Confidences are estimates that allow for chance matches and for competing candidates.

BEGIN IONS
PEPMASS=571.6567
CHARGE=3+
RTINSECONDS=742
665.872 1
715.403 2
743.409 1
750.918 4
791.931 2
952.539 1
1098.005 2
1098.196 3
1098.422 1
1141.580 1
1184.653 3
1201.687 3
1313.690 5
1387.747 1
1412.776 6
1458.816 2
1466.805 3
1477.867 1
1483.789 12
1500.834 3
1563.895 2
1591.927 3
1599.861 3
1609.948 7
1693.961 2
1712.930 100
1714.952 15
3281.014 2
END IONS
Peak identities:
* 665.87 = y11++
* 715.40 = y12++
* 750.92 = y13++
* 1184.65 = y10-NH3+
* 1201.69 = y10+
* 1313.69 = y11-NH3+
* 1412.78 = y12-NH3+
* 1500.83 = y13+
* 1591.93 = b14+
Call: [Acetyl]-AVAVEGARRKERILC [strong, 90%]
Mods: acetylation on the N-terminus
Chemical formula: C72H129N25O21S
Matched intensity: 15%
Bonds covered: 5 of 14
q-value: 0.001
Source protein: Phosphomannomutase 1 (Pmm1, O35621)
Protein positions: 2-16
Order taken from the database: A1-V2, G6-L14

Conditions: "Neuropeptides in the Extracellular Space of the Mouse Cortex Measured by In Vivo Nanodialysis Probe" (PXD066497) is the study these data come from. Origin (species): Mus musculus. There was no protease digestion in this experiment. Instrument: timsTOF Pro.